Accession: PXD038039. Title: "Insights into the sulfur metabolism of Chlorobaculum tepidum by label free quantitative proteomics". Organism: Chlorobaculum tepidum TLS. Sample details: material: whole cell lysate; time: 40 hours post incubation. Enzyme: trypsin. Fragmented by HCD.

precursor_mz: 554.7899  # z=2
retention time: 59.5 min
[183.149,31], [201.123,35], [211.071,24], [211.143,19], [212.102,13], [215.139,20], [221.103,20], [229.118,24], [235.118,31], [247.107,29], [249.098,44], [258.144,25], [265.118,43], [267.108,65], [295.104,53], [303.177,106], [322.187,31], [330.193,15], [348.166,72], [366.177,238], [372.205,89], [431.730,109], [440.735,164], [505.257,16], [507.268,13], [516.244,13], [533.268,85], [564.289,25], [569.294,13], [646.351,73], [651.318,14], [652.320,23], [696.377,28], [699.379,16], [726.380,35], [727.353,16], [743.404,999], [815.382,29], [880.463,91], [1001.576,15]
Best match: VEHPITEQR, secure, 99%
Formula: C47H77N15O16 | Share of listed intensity explained: 85% | Bonds covered: 6 of 8 | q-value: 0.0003 | Protein: Biotin carboxylase (accC, Q8KG13) | Location: 295-303 | Organism: Chlorobaculum tepidum | Termini: one end was not made by the enzyme | Residues the ladder does not order: T6-E7, Q8-R9
Assignments:
  183.149 internal-PI-CO
  201.123 a2
  211.143 internal-PI
  215.139 internal-IT
  229.118 b2
  235.118 internal-HP
  249.098 internal-EH-H2O
  267.108 internal-EH
  303.177 y2
  348.166 b3-H2O
  366.177 b3
  372.205 y6 2+
  431.730 y7-H2O 2+
  440.735 y7 2+
  505.257 y8 2+
  516.244 y4-NH3
  533.268 y4
  569.294 internal-PITEQ
  646.351 y5
  726.380 y6-NH3
  743.404 y6
  880.463 y7